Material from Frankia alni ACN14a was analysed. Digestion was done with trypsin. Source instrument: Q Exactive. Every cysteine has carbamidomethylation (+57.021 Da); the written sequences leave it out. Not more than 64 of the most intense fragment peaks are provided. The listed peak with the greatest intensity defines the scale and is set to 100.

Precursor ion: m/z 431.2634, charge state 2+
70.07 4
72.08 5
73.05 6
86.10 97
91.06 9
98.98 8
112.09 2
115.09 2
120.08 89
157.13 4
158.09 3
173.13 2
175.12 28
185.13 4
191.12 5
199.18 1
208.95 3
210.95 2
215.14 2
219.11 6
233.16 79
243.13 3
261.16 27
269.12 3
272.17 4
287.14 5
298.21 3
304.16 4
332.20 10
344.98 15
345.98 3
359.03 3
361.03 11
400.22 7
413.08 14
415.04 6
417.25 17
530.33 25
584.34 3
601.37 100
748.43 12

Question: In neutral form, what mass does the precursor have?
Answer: First m/z − 1.00728, then × 2: 860.512 Da.

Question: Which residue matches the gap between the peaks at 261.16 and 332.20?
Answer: They sit 71.04 apart, and that matches alanine (A) (residue mass 71.04).

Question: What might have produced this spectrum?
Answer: LFALLER [99%]

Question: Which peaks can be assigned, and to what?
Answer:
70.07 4 unassigned
72.08 5 unassigned
73.05 6 unassigned
86.10 97 imm(L/I)
91.06 9 unassigned
98.98 8 unassigned
112.09 2 imm(R-NH3)
115.09 2 unassigned
120.08 89 imm(F)
157.13 4 AL-CO internal
158.09 3 y1-NH3
173.13 2 unassigned
175.12 28 y1
185.13 4 AL internal
191.12 5 FA-CO internal
199.18 1 unassigned
208.95 3 unassigned
210.95 2 unassigned
215.14 2 LE-CO internal
219.11 6 FA internal
233.16 79 a2
243.13 3 LE internal
261.16 27 b2
269.12 3 unassigned
272.17 4 unassigned
287.14 5 y2-NH3
298.21 3 ALL internal
304.16 4 y2
332.20 10 b3
344.98 15 unassigned
345.98 3 unassigned
359.03 3 unassigned
361.03 11 unassigned
400.22 7 y3-NH3
413.08 14 unassigned
415.04 6 unassigned
417.25 17 y3
530.33 25 y4
584.34 3 y5-NH3
601.37 100 y5
748.43 12 y6

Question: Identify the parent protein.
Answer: Methyltransferase type 11 domain-containing protein (FRAAL5546, Q0RED1), residues 133 to 139.

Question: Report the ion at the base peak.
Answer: The peak at m/z 601.37 belongs to y5, i.e. the last 5 residues (ALLER), charge 1+.